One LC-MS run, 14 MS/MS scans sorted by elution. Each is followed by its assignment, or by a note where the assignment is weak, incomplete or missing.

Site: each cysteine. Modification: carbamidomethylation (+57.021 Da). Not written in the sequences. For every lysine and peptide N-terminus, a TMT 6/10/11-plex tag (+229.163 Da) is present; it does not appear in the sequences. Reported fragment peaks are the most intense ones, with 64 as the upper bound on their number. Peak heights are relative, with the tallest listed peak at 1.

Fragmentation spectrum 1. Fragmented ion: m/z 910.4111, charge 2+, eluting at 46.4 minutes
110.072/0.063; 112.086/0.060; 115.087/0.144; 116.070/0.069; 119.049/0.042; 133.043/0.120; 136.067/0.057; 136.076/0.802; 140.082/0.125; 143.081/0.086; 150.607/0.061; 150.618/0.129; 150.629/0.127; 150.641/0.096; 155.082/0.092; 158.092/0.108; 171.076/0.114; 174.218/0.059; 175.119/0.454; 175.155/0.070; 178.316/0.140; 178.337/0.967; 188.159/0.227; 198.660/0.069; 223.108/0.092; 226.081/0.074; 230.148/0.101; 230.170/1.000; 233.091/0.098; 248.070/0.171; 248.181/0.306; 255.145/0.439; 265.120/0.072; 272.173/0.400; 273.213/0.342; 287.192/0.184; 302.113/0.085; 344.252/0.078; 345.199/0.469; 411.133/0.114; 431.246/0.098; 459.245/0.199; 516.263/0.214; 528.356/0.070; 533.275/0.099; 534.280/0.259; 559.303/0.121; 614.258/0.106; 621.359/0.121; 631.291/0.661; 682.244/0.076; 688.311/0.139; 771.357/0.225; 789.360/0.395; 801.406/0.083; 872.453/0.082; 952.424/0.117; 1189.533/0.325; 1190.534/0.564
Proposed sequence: DNGN[Deamidated]GTYSCSYVPR (99%)
Stretches of unproven order: S8-V12
Fragment matches: y1+ at 175.119; y2+ at 272.173; y10+ at 1189.533; b1+ at 345.199; b2+ at 459.245; b3+ at 516.263; b4+ at 631.291; b5+ at 688.311; b6+ at 789.360; b7+ at 952.424; y1-NH3+ at 158.092; y2-NH3+ at 255.145; b4-NH3+ at 614.258; b6-H2O+ at 771.357; a2+ at 431.246; int SC at 248.070; int TY at 265.120; int YSC at 411.133; imm R-NH3 at 112.086; imm C(cam) at 133.043; imm Y at 136.076; whole tag at 230.170

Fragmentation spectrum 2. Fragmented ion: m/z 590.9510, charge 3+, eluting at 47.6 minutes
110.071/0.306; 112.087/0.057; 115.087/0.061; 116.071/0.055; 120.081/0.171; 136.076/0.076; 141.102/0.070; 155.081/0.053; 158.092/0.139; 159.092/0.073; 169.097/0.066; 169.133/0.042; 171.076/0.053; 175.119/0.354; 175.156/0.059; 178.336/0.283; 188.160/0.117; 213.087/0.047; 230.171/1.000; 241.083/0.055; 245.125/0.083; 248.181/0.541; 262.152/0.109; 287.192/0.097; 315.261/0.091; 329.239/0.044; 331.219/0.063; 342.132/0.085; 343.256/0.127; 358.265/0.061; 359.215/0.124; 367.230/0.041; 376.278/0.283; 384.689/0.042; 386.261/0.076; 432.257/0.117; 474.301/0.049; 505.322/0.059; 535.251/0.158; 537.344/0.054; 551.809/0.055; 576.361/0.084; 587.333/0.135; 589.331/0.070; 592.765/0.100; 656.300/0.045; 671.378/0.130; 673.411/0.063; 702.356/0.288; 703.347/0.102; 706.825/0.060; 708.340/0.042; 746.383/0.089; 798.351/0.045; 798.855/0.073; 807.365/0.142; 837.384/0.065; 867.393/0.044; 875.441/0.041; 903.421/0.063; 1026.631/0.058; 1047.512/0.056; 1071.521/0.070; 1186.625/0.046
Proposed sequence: ELDDATEANEGLSR and a sodium ion in place of a proton (+21.982 Da), position not fixed by the fragments (90%)
Fragment matches: y1+ at 175.119; y2+ at 262.152; y4+ at 432.257; y7+ at 746.383; y10++ at 535.251; y11++ at 592.765; y13++ at 706.825; b1+ at 359.215; b3+ at 587.333; b4+ at 702.356; y1-NH3+ at 158.092; y2-NH3+ at 245.125; a1+ at 331.219; imm R-NH3 at 112.087; whole tag at 230.171

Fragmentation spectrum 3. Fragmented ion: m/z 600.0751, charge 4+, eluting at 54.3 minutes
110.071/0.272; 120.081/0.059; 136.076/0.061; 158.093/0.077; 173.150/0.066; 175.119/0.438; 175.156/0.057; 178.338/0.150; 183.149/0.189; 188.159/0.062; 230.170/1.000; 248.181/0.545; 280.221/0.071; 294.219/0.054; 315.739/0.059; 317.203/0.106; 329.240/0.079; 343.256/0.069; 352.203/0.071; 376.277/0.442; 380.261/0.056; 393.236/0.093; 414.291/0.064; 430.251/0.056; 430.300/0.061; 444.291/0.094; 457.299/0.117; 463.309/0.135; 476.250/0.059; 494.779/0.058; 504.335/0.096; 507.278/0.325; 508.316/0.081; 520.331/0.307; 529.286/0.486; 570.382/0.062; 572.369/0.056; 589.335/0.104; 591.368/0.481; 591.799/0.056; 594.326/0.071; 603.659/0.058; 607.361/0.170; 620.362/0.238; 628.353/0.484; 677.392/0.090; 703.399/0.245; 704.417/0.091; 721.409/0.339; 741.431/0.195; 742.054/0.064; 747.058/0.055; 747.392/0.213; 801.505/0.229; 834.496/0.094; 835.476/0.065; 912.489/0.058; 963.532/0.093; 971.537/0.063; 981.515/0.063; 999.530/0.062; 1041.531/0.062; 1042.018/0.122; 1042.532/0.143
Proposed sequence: KATQQAEQLSNELATER with a sodium ion in place of a proton (+21.982 Da); the site is not settled (40%); alternatively none of these (60%)
Fragment matches: y1+ at 175.119; y4+ at 476.250; y5+ at 589.335; b1++ at 294.219; b3++ at 380.261; b4++ at 444.291; b5++ at 508.316; y1-NH3+ at 158.093; whole tag at 230.170

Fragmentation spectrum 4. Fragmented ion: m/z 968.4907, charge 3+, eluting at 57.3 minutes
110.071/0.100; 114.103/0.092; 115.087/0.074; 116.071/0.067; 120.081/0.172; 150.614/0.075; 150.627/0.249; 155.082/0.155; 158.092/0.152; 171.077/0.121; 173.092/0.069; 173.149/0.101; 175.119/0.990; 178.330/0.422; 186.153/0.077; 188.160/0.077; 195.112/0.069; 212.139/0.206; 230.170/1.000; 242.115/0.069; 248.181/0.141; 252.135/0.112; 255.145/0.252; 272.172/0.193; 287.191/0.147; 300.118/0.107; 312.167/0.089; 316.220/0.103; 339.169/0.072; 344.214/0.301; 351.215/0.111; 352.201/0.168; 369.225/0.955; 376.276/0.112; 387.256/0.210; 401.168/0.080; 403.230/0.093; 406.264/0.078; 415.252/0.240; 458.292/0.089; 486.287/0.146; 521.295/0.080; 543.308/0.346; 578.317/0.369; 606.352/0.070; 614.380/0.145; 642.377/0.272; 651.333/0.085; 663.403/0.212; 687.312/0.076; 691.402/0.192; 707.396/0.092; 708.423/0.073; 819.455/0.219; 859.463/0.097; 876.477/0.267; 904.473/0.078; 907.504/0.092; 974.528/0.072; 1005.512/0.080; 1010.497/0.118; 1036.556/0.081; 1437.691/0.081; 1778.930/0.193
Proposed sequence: NAAGVFSEPSESTGAITARDEVDPPR isolated at M+1 (90%)
Stretches of unproven order: F6-S7, P9-D23
Fragment matches: y1+ at 175.119; y2+ at 272.172; y3+ at 369.225; b1+ at 344.214; b2+ at 415.252; b3+ at 486.287; b4+ at 543.308; b5+ at 642.377; b7+ at 876.477; b8+ at 1005.512; y1-NH3+ at 158.092; y2-NH3+ at 255.145; y3-H2O+ at 351.215; y3-NH3+ at 352.201; a1+ at 316.220; a2+ at 387.256; a3+ at 458.292; a5+ at 614.380; int TA-H2O at 155.082; int TA at 173.092; int PP at 195.112; int SEPS at 401.168; imm F at 120.081; whole tag at 230.170

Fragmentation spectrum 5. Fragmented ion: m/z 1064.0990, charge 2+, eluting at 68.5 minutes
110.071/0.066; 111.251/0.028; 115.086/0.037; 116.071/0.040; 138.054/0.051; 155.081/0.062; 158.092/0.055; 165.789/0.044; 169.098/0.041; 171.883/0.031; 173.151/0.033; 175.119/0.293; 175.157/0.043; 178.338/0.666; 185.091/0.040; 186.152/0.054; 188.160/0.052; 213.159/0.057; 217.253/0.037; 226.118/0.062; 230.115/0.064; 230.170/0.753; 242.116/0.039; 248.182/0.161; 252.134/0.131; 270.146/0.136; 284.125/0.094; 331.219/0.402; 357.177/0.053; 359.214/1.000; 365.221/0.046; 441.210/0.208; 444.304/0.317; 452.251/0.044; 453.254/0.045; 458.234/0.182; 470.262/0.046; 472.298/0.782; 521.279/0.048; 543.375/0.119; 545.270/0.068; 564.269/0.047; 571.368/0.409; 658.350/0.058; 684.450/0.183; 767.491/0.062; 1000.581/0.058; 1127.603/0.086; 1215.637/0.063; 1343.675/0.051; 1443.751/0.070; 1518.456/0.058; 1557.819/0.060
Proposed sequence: EIVLTQSPATLSLSPGER (99%)
Stretches of unproven order: T5-S7, P8-S12, P15-E17
Fragment matches: y1+ at 175.119; y4+ at 458.234; y5+ at 545.270; y6+ at 658.350; y11+ at 1127.603; y14+ at 1443.751; b1+ at 359.214; b2+ at 472.298; b3+ at 571.368; b4+ at 684.450; b7+ at 1000.581; y1-NH3+ at 158.092; y4-NH3+ at 441.210; b5-H2O+ at 767.491; a1+ at 331.219; a2+ at 444.304; a3+ at 543.375; int PG at 155.081; int PA at 169.098; int SP at 185.091; int IV at 213.159; int TQ at 230.115; int PAT-H2O at 252.134; int PAT at 270.146; int PGE at 284.125; int SPAT at 357.177; int PATLS at 470.262; whole tag at 230.170

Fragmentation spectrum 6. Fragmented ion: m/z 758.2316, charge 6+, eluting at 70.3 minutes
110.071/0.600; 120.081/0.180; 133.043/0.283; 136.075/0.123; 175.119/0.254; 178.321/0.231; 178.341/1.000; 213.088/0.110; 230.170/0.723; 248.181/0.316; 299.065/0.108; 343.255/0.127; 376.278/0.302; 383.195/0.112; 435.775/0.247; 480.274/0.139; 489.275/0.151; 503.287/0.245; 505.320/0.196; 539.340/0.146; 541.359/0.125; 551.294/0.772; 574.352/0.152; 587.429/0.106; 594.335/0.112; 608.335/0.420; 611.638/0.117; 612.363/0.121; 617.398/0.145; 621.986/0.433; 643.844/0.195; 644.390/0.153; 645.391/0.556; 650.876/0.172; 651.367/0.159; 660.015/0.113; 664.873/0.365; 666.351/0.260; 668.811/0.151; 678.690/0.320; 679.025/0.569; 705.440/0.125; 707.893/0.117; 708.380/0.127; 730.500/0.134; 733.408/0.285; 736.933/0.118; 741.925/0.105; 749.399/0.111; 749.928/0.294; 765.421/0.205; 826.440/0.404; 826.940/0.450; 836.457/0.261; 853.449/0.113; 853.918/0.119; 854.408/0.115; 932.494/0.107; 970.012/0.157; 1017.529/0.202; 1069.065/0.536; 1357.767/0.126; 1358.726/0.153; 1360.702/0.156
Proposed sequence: KAPDAGGCLHADPDLGVLCPTGCQLQEALLQQERPIR isolated at M+2 (90%)
Stretches of unproven order: A2-D4, A5-C8, A11-D12, P13-D14, L15-G16, V17-L18, P20-T21, G22-E27, A28-E33, R34-I36
Fragment matches: y1+ at 175.119; y4+ at 541.359; y10++ at 612.363; y16++ at 970.012; y18++ at 1069.065; b1+ at 587.429; b4++ at 435.775; b8++ at 608.335; b9++ at 664.873; b10++ at 733.408; b10+++ at 489.275; b12++ at 826.440; b12+++ at 551.294; b14+++ at 621.986; b16++ at 1017.529; b16+++ at 678.690; b18+++ at 749.399; y15-H2O++ at 932.494; int PDLG at 383.195; imm H at 110.071; imm C(cam) at 133.043; whole tag at 230.170; b16+++ isotope at 679.025; b12++ isotope at 826.940

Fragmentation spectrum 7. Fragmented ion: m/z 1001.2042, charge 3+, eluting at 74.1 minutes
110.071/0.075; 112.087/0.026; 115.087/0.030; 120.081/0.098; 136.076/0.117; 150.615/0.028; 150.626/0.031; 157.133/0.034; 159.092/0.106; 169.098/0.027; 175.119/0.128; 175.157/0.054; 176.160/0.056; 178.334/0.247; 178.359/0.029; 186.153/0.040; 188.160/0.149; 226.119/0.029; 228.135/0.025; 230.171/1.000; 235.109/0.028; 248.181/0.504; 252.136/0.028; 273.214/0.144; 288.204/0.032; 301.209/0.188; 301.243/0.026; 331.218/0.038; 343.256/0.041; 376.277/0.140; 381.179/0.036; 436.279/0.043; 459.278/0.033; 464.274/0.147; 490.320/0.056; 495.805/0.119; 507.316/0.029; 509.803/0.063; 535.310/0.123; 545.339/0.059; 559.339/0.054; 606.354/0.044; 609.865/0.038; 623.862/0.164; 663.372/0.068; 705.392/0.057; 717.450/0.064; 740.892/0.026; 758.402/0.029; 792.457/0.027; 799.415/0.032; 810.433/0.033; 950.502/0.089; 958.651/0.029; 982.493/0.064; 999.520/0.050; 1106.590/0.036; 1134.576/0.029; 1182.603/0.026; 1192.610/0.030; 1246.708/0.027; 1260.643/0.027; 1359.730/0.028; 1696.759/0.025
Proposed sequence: AYAAGFGDRREEFWLGLDNLNK isolated at M+1 (90%)
Stretches of unproven order: G7-D8, R9-D18, N19-L20
Fragment matches: y1+ at 376.277; y2+ at 490.320; y4+ at 717.450; b1+ at 301.209; b2+ at 464.274; b3+ at 535.310; b4+ at 606.354; b5+ at 663.372; b6+ at 810.433; b8+ at 982.493; y20-NH3++ at 1260.643; a1+ at 273.214; a2+ at 436.279; a3+ at 507.316; imm R-NH3 at 112.087; imm F at 120.081; imm Y at 136.076; imm W at 159.092; whole tag at 230.171

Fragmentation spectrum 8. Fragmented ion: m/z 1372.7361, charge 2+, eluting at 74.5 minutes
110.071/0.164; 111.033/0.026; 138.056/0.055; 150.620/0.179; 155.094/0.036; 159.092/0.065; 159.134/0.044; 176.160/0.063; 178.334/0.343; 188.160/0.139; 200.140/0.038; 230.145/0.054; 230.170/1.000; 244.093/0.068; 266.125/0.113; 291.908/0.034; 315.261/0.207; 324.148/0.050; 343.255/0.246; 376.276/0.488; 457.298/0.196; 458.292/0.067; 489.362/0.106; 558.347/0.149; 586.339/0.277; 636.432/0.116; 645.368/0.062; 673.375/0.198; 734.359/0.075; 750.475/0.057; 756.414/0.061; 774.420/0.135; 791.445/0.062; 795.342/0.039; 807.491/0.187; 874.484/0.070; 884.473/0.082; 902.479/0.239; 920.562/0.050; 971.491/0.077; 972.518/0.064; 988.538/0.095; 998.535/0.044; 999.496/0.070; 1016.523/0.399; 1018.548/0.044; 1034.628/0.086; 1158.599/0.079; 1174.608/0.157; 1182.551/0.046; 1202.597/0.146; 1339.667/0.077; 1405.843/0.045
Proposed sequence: INESTQNWHQLENIGNFIK isolated at M+1 (99%)
Stretches of unproven order: L11-E12
Fragment matches: y1+ at 376.276; y2+ at 489.362; y3+ at 636.432; y4+ at 750.475; y5+ at 807.491; y6+ at 920.562; y7+ at 1034.628; b1+ at 343.255; b2+ at 457.298; b3+ at 586.339; b4+ at 673.375; b5+ at 774.420; b6+ at 902.479; b7+ at 1016.523; b8+ at 1202.597; b9+ at 1339.667; b10++ at 734.359; b5-H2O+ at 756.414; b6-H2O+ at 884.473; b7-NH3+ at 999.496; a1+ at 315.261; a3+ at 558.347; a6+ at 874.484; a8+ at 1174.608; int NE at 244.093; int HQ at 266.125; int WH at 324.148; imm H at 110.071; imm W at 159.092; whole tag at 230.170

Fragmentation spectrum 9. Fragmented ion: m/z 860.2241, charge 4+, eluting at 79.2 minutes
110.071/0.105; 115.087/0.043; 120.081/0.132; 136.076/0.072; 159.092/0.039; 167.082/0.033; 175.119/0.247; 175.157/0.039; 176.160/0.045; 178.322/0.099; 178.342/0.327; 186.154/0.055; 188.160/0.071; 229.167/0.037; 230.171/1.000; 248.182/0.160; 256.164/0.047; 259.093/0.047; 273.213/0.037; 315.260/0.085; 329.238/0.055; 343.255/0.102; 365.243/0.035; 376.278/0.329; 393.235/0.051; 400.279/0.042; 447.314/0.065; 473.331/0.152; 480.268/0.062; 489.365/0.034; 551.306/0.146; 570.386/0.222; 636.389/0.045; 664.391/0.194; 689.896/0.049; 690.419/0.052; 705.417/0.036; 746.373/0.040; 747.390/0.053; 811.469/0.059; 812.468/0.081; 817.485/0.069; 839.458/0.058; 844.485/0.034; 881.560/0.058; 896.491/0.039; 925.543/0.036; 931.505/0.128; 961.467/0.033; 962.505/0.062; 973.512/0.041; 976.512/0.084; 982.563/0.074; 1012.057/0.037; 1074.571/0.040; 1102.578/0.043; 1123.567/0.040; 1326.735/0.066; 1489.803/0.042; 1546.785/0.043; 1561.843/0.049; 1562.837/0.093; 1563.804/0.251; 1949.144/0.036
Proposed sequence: LGPGLVDAAQARPSDNCVFSVELQLPPK isolated at M+1 (90%)
Stretches of unproven order: P3-R12, P13-D15, V18-L25
Fragment matches: y1+ at 376.278; y2+ at 473.331; y3+ at 570.386; b1+ at 343.255; b2+ at 400.279; b12++ at 689.896; b15++ at 839.458; b16++ at 896.491; b17++ at 976.512; a1+ at 315.260; imm F at 120.081; whole tag at 230.171

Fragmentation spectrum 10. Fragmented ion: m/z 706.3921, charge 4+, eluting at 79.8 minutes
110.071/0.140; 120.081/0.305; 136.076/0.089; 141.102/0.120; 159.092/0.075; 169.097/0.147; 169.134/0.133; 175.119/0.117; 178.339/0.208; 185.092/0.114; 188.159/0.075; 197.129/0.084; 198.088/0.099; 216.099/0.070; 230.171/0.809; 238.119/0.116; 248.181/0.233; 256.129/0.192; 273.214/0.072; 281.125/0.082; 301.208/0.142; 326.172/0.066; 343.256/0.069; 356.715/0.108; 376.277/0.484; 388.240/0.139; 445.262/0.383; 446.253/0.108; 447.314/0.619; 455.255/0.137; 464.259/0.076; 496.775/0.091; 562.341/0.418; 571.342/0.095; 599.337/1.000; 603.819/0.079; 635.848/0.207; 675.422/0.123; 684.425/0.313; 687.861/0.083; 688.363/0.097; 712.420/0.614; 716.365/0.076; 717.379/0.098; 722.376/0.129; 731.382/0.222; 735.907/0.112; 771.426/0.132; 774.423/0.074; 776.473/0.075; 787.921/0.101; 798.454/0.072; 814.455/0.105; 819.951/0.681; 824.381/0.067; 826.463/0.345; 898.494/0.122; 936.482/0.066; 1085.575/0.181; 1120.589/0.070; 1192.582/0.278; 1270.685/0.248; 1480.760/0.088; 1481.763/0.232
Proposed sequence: ASGPGLNTTGVPASLPVEFTIDAK plus a sodium ion in place of a proton (+21.982 Da), site not determined (90%)
Fragment matches: y1+ at 376.277; y2+ at 447.314; y3+ at 562.341; y4+ at 675.422; y5+ at 776.473; y9+ at 1270.685; y9++ at 635.848; y11++ at 735.907; y12++ at 771.426; y13++ at 819.951; b1+ at 301.208; b2+ at 388.240; b3+ at 445.262; b5+ at 599.337; b6+ at 712.420; b7+ at 826.463; b10+ at 1085.575; a1+ at 273.214; a5+ at 571.342; a6+ at 684.425; int PA-CO at 141.102; int PA at 169.097; int VP-CO at 169.134; int VP at 197.129; int NT-H2O at 198.088; int NT at 216.099; int PAS-H2O at 238.119; int PAS at 256.129; imm F at 120.081; whole tag at 230.171

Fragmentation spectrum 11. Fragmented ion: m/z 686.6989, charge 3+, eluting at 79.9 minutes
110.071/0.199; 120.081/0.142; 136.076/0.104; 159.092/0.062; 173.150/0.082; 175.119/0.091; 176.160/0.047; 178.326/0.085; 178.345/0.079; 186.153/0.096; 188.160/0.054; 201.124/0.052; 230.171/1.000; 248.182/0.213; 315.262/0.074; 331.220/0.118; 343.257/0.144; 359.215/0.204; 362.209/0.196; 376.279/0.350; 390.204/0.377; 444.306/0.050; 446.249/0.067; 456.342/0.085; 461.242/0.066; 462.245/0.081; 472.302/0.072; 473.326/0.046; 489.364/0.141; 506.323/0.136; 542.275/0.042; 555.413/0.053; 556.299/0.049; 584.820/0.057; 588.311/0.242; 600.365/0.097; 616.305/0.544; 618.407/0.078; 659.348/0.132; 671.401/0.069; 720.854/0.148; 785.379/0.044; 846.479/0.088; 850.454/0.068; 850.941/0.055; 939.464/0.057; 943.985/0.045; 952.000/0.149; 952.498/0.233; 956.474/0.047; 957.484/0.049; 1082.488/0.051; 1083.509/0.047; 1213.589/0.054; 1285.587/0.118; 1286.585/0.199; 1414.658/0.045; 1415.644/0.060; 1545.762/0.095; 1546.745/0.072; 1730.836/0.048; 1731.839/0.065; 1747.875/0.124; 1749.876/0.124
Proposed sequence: ELQAFENIEDEIK + a sodium ion in place of a proton (+21.982 Da) (site open) (90%)
Fragment matches: y1+ at 376.279; y2+ at 489.364; y3+ at 618.407; y12++ at 850.454; b1+ at 359.215; b2+ at 472.302; b3+ at 600.365; b4+ at 671.401; y11-NH3++ at 785.379; a1+ at 331.220; a2+ at 444.306; imm F at 120.081; whole tag at 230.171

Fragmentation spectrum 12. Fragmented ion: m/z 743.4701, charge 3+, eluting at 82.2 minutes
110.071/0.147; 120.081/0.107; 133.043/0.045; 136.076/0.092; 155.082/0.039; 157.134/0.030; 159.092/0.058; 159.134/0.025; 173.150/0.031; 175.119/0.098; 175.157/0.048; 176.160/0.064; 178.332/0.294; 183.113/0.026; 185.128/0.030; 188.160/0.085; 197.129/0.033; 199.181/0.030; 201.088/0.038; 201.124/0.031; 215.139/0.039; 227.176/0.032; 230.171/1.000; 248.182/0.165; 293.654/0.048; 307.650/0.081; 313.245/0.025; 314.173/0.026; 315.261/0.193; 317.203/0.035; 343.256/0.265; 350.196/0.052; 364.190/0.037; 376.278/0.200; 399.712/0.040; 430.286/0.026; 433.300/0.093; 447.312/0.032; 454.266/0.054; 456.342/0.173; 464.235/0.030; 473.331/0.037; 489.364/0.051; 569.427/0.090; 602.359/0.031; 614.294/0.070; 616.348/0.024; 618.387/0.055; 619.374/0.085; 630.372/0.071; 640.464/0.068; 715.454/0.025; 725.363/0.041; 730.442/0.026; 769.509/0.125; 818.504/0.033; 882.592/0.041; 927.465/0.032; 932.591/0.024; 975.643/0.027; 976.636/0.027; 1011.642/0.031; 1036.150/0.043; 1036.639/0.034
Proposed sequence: ILLAELEQLKGQGK isolated at M+1 (55%); alternatively ILLAELEQ[Deamidated]LKGQGK (30%); alternatively ILLAELEQLKGQ[Deamidated]GK (5%)
Fragment matches, taking the likeliest candidate: y1+ at 376.278; y2+ at 433.300; y4+ at 618.387; y5+ at 975.643; b1+ at 343.256; b2+ at 456.342; b3+ at 569.427; b4+ at 640.464; b5+ at 769.509; b6+ at 882.592; b7+ at 1011.642; a1+ at 315.261; int LAE at 314.173; whole tag at 230.171

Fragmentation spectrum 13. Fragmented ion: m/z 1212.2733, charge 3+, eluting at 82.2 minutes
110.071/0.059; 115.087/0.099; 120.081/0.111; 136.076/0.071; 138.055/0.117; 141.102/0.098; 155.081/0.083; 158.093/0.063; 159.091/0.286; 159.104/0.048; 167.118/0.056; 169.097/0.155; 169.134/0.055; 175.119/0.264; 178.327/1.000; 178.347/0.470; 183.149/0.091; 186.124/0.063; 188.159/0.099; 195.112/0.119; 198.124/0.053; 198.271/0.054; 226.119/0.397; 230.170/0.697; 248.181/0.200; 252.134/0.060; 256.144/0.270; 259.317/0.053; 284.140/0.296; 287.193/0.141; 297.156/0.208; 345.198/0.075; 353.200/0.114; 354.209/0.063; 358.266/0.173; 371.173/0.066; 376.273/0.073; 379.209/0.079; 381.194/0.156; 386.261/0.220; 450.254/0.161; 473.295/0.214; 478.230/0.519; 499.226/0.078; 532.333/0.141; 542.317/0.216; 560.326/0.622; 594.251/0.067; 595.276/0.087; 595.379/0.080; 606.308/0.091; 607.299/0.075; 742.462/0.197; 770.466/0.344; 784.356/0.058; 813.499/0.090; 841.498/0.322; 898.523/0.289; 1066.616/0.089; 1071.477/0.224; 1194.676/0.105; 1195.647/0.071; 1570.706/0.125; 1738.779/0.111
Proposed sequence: GVSSPIAGPAQPPPWPQPAPWSQPAFYDSSER isolated at M+1 (50%); alternatively GVSSPIAGPAQPPPWPQPAPWSQ[Deamidated]PAFYDSSER (40%)
The extra dalton could be deamidation or an isotope peak.
Fragment matches, taking the likeliest candidate: y1+ at 175.119; y4+ at 478.230; y9+ at 1071.477; b1+ at 287.193; b2+ at 386.261; b3+ at 473.295; b4+ at 560.326; b6+ at 770.466; b7+ at 841.498; b8+ at 898.523; b10+ at 1066.616; b11+ at 1194.676; y1-NH3+ at 158.093; b4-H2O+ at 542.317; a2+ at 358.266; a4+ at 532.333; int AGP at 226.119; int PAQ at 297.156; int PWS at 371.173; int PPW at 381.194; int PPWPQ at 606.308; imm F at 120.081; imm Y at 136.076; imm W at 159.091; whole tag at 230.170

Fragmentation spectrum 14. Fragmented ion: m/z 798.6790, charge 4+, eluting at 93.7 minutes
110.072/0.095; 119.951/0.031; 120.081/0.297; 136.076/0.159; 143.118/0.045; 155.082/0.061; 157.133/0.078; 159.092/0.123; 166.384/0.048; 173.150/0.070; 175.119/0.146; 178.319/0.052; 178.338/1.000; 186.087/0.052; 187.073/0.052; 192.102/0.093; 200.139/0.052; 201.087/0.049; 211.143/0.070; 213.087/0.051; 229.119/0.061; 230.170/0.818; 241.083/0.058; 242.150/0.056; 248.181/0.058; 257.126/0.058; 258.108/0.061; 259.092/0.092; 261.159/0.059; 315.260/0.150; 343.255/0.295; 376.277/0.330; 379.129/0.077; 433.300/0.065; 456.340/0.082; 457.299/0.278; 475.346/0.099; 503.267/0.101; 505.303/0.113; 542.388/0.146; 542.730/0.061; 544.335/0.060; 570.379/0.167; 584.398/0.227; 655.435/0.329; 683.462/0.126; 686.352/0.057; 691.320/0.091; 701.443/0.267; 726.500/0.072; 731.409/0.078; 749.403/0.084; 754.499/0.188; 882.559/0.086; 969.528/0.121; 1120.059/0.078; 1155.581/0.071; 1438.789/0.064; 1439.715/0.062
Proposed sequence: ILQAVQAAEDAAGQALQQADHTWATVVR isolated at M+1 (90%)
Stretches of unproven order: A7-Q18, A19-D20, H21-T22, W23-V27
Fragment matches: y1+ at 175.119; y6+ at 731.409; y8+ at 969.528; y10+ at 1155.581; b1+ at 343.255; b2+ at 456.340; b3+ at 584.398; b4+ at 655.435; b5+ at 754.499; b6+ at 882.559; a1+ at 315.260; int AGQ at 257.126; int DAA at 258.108; imm H at 110.072; imm W at 159.092; whole tag at 230.170

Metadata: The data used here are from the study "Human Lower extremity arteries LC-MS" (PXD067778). The sample is from Homo sapiens. Lower extremity artery tissue from amputations; proteins digested and TMT6-labelled, pooled, analysed by LC-MS/MS on a TripleTOF 5600 with a 95 min gradient, two repeat injections. Experimental condition: material: lower extremity artery. Digested with trypsin. Instrument: TripleTOF 5600, HCD.